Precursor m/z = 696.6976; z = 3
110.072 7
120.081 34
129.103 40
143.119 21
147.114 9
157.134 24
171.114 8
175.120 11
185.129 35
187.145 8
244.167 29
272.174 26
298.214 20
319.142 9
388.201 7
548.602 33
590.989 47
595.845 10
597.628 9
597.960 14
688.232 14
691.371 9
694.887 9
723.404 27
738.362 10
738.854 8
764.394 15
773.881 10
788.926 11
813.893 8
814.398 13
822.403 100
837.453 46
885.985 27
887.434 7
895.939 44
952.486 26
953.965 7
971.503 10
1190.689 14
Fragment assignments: y14++ (822.40) | b8 (837.45) | y15++ (895.94) | b2 (185.13) | imm. F (120.08) | y16++ (952.49) | a2 (157.13) | b3 (298.21) | y15+++ M+1 (597.96) | y14-NH3++ M+1 (814.40) | y1 (175.12) | y13++ (773.88) | y12++ (738.36) | y15+++ (597.63) | y14-NH3++ (813.89) | y15-NH3++ (887.43) | imm. H (110.07)
Plausible peptides:
1. AIIFPASHYVSDRDNLNR (fairly confident, 90%)
Modifications: none
Calculated monoisotopic mass: 2087.0548 Da
Precursor mass error: +7.7 ppm
Intensity explained: 51%
Backbone bonds with an ion: 7 of 17
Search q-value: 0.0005
Order taken from the database: A1-I2, S7-H8, Y9-N17

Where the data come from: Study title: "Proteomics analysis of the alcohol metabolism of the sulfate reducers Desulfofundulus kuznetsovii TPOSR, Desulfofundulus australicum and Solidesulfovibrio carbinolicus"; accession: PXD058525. Recorded for this sample: material: cells; genotype: wild type; treatment: electron donor: methanol; dose: 20 mM; medium: sulfate basal medium with cobalt and vitamin B12; time: mid-exponential phase. Digestion: trypsin. The instrument was Orbitrap Exploris 480, and the fragmentation method was HCD.